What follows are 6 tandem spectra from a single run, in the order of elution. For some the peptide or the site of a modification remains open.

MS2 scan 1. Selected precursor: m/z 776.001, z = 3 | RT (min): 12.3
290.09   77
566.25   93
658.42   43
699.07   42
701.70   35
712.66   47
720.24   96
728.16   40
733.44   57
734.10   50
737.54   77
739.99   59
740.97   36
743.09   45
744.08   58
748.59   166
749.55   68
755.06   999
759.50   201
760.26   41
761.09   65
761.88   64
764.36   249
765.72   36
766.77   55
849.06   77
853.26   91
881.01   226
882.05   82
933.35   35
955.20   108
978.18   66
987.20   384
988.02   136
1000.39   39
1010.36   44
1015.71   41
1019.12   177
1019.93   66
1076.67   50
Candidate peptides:
1) [+57.0215]-APKPDGPGGGPGGSHM[+15.9949]GGNYGDDR: 0.30
Neutral mass: 2324.981 Da
What each peak is:
987.20 → y21^2+
881.01 → y19^2+
1019.12 → b22^2+
720.24 → b7
566.25 → b5
853.26 → y8
290.09 → y2
1000.39 → y9
765.72 → b17^2+

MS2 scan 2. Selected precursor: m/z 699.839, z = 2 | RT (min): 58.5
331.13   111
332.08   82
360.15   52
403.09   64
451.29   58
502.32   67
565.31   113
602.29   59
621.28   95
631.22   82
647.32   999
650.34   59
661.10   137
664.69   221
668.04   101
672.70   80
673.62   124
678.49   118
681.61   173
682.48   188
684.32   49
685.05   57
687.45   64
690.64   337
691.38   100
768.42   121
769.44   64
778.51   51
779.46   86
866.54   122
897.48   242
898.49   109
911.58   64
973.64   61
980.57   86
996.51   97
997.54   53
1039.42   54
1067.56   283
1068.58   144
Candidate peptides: unassigned
Neutral mass: 1397.663 Da

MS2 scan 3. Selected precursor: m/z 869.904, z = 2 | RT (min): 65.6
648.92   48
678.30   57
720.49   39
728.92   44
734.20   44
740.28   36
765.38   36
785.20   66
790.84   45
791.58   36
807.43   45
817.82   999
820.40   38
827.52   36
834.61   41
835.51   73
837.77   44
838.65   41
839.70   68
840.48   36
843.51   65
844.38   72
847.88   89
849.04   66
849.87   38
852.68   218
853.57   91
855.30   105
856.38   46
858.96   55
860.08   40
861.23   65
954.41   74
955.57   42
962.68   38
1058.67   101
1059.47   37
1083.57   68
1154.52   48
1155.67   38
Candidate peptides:
1) [+57.0215]-TPLSEAEFEEIM[+15.9949]NR: 0.40
Neutral mass: 1737.793 Da
What each peak is:
954.41 → y7
1083.57 → y8
678.30 → y5
1154.52 → y9
807.43 → y6
955.57 → y7 isotope
1155.67 → y9 isotope

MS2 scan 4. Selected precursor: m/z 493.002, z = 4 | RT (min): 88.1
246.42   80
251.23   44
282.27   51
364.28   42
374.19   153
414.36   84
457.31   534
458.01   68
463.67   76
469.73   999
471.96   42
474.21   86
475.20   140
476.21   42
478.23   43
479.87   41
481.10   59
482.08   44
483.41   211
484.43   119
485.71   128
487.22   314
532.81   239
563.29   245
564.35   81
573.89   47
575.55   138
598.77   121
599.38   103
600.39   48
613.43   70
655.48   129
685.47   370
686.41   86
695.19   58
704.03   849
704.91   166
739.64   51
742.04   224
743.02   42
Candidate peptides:
1) HLLQAPLDDAQEILQAR and a potassium ion in place of a proton (+37.956 Da), position not fixed by the fragments: 0.90
Neutral mass: 1967.979 Da
What each peak is:
704.03 → y12^2+
685.47 → b12^2+
487.22 → y4
563.29 → b5
742.04 → b13^2+
374.19 → y3
475.20 → b4-17
655.48 → y11^2+
598.77 → y10^2+
474.21 → b4-18
564.35 → b5 isotope
739.64 → y13^2+
282.27 → b5^2+
251.23 → b2
364.28 → b3
476.21 → b4-17 isotope

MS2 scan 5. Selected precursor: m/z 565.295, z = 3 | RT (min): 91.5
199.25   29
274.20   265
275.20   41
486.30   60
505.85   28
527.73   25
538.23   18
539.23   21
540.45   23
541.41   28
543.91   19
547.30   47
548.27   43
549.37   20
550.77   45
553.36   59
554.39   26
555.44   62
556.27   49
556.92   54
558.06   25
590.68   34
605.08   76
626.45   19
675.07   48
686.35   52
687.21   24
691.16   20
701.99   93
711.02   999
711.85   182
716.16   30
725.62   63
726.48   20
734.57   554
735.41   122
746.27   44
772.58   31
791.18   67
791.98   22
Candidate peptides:
1) LISEILSESVVPDVR, carrying a calcium ion in place of two protons (+37.947 Da) at an undetermined site: 0.90
Neutral mass: 1692.863 Da
What each peak is:
711.02 → b13^2+
734.57 → y13^2+
274.20 → y2
701.99 → b13-18^2+
791.18 → y14^2+
555.44 → b10^2+
486.30 → y4
199.25 → a2
505.85 → b9^2+

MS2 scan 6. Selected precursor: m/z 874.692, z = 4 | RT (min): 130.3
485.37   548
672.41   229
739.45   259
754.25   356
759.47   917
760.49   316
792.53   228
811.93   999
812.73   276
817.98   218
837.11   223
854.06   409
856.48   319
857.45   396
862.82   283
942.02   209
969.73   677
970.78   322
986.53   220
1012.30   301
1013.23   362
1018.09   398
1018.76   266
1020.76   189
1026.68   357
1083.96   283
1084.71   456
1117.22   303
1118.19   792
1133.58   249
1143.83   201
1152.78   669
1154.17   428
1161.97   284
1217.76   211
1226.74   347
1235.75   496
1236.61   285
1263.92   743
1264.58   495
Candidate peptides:
1) LFVGGLNFNTDEQALEDHFSSFGPISEVVVVK with an M+1 precursor: 0.15
2) LFVGGLNFN[+0.9840]TDEQALEDHFSSFGPISEVVVVK: 0.15
3) LFVGGLN[+0.9840]FNTDEQALEDHFSSFGPISEVVVVK: 0.15
4) LFVGGLNFNTDEQ[+0.9840]ALEDHFSSFGPISEVVVVK: 0.05
Neutral mass: 3494.739 Da (M+1 peak)
What each peak is under the best match:
759.47 → y7
1118.19 → b20^2+
1263.92 → b23^2+
969.73 → y9
485.37 → y9^2+
1026.68 → y10
970.78 → y9 isotope
760.49 → y7 isotope
1161.97 → b21^2+
672.41 → y6

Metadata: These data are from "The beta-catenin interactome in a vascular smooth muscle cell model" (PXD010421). Organism of origin: Rattus norvegicus. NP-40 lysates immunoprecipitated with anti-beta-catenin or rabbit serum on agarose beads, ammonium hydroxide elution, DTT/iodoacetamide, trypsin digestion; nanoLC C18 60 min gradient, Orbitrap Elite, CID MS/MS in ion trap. Conditions of this sample: strain: A10 (ATCC CRL-1476); material: aortic vascular smooth muscle cells; medium: high glucose DMEM with 10% fetal bovine serum; treatment: anti-beta-catenin antibody pull-down; extract: immunoprecipitate eluate. The peptides come from proteins digested with trypsin. Mass spectrometer: LTQ Orbitrap Elite. Fragmentation method: CID. Low-resolution MS/MS; allow 0.5 m/z on fragment masses.